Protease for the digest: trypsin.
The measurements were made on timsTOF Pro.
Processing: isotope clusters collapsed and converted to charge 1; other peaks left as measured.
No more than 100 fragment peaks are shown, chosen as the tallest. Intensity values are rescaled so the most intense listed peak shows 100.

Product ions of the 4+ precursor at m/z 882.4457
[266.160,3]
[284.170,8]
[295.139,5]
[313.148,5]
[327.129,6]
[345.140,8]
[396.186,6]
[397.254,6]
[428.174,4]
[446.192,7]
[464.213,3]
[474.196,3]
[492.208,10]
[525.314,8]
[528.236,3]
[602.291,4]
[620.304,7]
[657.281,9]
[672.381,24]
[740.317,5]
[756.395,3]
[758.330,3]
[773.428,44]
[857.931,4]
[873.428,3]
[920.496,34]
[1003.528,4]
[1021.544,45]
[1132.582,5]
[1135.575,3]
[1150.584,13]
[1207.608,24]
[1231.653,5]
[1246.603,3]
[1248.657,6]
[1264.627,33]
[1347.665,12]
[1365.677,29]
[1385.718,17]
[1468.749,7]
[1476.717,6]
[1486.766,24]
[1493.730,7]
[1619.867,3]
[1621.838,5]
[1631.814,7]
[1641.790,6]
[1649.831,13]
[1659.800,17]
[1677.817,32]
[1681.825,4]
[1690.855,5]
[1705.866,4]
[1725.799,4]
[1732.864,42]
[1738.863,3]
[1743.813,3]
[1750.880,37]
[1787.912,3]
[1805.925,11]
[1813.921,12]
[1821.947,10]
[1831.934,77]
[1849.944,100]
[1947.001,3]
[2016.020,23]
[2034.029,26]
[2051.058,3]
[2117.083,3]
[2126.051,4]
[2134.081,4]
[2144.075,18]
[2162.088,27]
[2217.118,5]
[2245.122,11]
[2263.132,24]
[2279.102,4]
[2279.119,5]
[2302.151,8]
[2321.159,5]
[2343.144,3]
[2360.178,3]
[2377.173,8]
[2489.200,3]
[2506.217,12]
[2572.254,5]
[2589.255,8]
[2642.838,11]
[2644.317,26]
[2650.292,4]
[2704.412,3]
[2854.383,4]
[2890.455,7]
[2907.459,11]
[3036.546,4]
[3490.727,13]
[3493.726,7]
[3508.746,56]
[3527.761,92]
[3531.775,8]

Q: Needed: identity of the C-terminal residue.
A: Lysine (K).

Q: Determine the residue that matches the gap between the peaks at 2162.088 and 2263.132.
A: The difference is 101.044, which corresponds to threonine (T), residue mass 101.048.

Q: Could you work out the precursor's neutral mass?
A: 3525.754 Da, calculated as (m/z − 1.00728) × 4.

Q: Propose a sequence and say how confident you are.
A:
1. ETNFKPFGTLLHTYTVPSQTGGETFTFQIHK | 99%

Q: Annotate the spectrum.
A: {"284.170": "y2+", "397.254": "y3+", "525.314": "y4+", "672.381": "y5+", "773.428": "y6+", "920.496": "y7+", "1021.544": "y8+", "1150.584": "y9+", "1207.608": "y10+", "1264.627": "y11+", "1365.677": "y12+", "1493.730": "y13+", "1677.817": "y15+", "2279.102": "y20+", "2907.459": "y26+", "345.140": "b3+", "492.208": "b4+", "620.304": "b5+", "1135.575": "b10+", "1248.657": "b11+", "1385.718": "b12+", "1486.766": "b13+", "1649.831": "b14+", "1750.880": "b15+", "1849.944": "b16+", "1947.001": "b17+", "2034.029": "b18+", "2162.088": "b19+", "2263.132": "b20+", "2377.173": "b22+", "2506.217": "b23+", "266.160": "y2-H2O+", "756.395": "y6-NH3+", "1003.528": "y8-H2O+", "1132.582": "y9-H2O+", "1347.665": "y12-H2O+", "1476.717": "y13-NH3+", "1659.800": "y15-H2O+", "2890.455": "y26-NH3+", "327.129": "b3-H2O+", "474.196": "b4-H2O+", "602.291": "b5-H2O+", "1468.749": "b13-H2O+", "1631.814": "b14-H2O+", "1732.864": "b15-H2O+", "1831.934": "b16-H2O+", "2016.020": "b18-H2O+", "2144.075": "b19-H2O+", "2245.122": "b20-H2O+", "2302.151": "b21-H2O+", "2489.200": "b23-NH3+", "2589.255": "b24-H2O+", "1681.825": "b30-H2O++", "464.213": "a4+", "1621.838": "a14+", "1821.947": "a16+", "2134.081": "a19+", "295.139": "int. PSQ-H2O", "313.148": "int. PSQ"}

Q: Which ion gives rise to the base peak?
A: The m/z 1849.944 peak is b16+, meaning the first 16 residues (ETNFKPFGTLLHTYTV), charge 1+.